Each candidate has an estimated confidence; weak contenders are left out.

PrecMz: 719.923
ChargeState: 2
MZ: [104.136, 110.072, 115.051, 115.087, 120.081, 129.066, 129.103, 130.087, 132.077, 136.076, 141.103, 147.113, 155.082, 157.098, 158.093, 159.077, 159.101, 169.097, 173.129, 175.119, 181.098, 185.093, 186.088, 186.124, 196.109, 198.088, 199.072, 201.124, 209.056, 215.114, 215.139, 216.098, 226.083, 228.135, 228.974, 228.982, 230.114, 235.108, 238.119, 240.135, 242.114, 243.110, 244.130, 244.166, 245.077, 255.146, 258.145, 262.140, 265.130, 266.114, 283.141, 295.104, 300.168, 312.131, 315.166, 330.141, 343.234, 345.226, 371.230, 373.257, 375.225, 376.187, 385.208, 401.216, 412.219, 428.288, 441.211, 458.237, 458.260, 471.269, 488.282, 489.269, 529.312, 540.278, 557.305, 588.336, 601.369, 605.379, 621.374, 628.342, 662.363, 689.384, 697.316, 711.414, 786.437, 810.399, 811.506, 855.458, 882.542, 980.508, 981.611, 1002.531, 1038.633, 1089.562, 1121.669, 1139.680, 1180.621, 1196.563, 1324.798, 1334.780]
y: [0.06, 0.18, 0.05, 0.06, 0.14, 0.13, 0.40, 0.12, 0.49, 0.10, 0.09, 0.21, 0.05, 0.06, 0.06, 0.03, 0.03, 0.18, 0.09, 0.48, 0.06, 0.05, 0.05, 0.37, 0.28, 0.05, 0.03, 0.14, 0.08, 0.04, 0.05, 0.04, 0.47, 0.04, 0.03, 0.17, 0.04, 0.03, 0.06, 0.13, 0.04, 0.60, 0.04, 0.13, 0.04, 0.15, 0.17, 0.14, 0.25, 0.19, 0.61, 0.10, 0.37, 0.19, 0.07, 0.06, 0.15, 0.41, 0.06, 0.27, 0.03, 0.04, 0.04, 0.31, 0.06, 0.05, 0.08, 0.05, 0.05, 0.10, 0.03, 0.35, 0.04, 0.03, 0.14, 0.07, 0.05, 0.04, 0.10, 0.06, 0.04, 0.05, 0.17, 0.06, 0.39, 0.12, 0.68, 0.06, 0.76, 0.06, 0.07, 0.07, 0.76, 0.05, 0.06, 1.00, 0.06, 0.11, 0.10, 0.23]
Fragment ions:
| m/z | ion |
|---|---|
| 158.093 | y1-NH3 |
| 175.119 | y1 |
| 228.135 | int GVA |
| 240.135 | int TGV-H2O |
| 258.145 | int TGV |
| 283.141 | b2-NH3 |
| 300.168 | b2 |
| 373.257 | y3 |
| 401.216 | b3 |
| 441.211 | b4-NH3 |
| 458.237 | b4 |
| 488.282 | y4 |
| 529.312 | a5 |
| 540.278 | b5-NH3 |
| 557.305 | b5 |
| 601.369 | y5 |
| 628.342 | b6 |
| 711.414 | p-NH3++ |
| 811.506 | y7 |
| 882.542 | y8 |
| 981.611 | y9 |
| 1038.633 | y10 |
| 1121.669 | y11-H2O |
| 1139.680 | y11 |
| 1324.798 | y12 |
Top candidate: NK[Carbamidomethyl]TGVAPIIDVVR (prob. 0.90)
Cleavages seen: 10 of 12; Protein match: Large ribosomal subunit protein uL15 (Rpl27a, P14115); Location: 93-105; Protein's organism: Mus musculus

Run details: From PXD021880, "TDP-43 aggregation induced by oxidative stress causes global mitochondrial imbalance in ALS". Sampled organism(s): Mus musculus. Digestion: trypsin. These spectra were measured on Q Exactive HF. Fragment m/z values are singly charged equivalents where a charge could be assigned, and as recorded otherwise.